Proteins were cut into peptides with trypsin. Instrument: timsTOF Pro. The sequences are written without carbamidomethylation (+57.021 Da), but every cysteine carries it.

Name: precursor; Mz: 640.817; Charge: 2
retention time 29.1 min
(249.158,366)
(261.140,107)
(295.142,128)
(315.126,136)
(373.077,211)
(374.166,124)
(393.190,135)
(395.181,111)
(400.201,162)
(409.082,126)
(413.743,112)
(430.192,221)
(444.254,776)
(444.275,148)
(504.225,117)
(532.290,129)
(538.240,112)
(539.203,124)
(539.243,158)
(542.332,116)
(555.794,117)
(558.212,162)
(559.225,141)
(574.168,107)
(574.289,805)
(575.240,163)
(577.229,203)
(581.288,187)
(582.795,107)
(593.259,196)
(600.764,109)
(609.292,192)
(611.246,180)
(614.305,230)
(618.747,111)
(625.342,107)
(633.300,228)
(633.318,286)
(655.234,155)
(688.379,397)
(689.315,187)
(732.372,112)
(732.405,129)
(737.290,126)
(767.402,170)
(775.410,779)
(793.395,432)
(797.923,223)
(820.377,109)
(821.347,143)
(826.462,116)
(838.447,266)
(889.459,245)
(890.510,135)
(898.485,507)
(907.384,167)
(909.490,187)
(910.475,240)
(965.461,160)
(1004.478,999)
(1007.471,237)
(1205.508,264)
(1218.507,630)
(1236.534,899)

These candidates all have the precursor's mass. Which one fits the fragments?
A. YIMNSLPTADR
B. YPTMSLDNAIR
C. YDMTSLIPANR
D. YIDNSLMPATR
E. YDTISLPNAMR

Option D. Series b and y, matched ions: 1 for A, 0 for B, 0 for C, 6 for D and 0 for E.

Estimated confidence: firm
Fragment assignments: a(2) at 249.158 | b(3)-18 at 374.166 | int IDNS at 430.192 | y(4) at 444.254 | b(5)-18 at 575.240 | b(5) at 593.259 | y(6) at 688.379 | b(6)-17 at 689.315 | y(7) at 775.410 | y(8) at 889.459 | y(9) at 1004.478